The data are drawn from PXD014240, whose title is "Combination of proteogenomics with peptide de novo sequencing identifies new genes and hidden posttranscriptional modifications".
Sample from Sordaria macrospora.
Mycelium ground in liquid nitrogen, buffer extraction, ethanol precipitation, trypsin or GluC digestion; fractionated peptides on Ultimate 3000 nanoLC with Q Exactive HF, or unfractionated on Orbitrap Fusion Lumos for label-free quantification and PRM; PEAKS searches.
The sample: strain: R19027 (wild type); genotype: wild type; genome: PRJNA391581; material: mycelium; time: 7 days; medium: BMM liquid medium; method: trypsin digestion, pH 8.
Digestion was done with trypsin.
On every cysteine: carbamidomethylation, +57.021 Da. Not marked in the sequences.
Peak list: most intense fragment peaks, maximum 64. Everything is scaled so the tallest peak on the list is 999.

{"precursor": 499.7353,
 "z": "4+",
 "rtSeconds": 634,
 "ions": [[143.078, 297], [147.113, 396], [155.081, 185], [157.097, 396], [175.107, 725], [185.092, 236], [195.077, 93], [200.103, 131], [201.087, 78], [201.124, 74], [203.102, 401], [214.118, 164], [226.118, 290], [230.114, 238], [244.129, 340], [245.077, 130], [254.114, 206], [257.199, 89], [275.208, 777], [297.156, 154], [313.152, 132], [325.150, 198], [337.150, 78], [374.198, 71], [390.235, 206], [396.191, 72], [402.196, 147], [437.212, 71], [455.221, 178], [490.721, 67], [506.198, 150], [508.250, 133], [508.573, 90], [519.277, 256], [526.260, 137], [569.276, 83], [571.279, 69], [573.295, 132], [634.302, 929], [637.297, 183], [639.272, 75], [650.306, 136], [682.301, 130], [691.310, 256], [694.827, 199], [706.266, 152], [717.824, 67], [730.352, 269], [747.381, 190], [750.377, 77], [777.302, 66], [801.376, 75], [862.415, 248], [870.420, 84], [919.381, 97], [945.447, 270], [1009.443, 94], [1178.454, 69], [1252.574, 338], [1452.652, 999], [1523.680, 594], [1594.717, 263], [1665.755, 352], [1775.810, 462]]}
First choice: TTQAAAAEDKM(ox)DIDEDKK
P(correct): 99%
Other contenders: none in contention
PTMs: oxidation on M11
Precursor mass error: +0.9 ppm
Matched intensity: 74%
From protein: 26S proteasome regulatory subunit RPN2 (SMACR_08623, A0A8S8ZDR2)
Observed mass: 1994.912 Da
Explained peaks: 147.113 [y1], 275.208 [y2], 390.235 [y3], 519.277 [y4], 634.302 [y5], 747.381 [y6], 374.198 [y6^2], 862.415 [y7], 1009.443 [y8], 337.150 [y8^3], 569.276 [y9^2], 1252.574 [y10], 691.310 [y11^2], 1452.652 [y12], 1523.680 [y13], 508.573 [y13^3], 1594.717 [y14], 1665.755 [y15], 203.102 [b2], 402.196 [b4], 257.199 [y2-H2O], 730.352 [y6-NH3], 945.447 [y8-CH4SO], 682.301 [y11-H2O^2], 717.824 [y12-H2O^2], 1775.810 [y16-H2O], 185.092 [b2-H2O], 313.152 [b3-H2O], 455.221 [b5-H2O], 526.260 [b6-H2O], 175.107 [a2], 200.103 [internal-QA], 201.087 [internal-AE], 214.118 [internal-AAA], 230.114 [internal-TQ], 244.129 [internal-DK], 245.077 [internal-ED]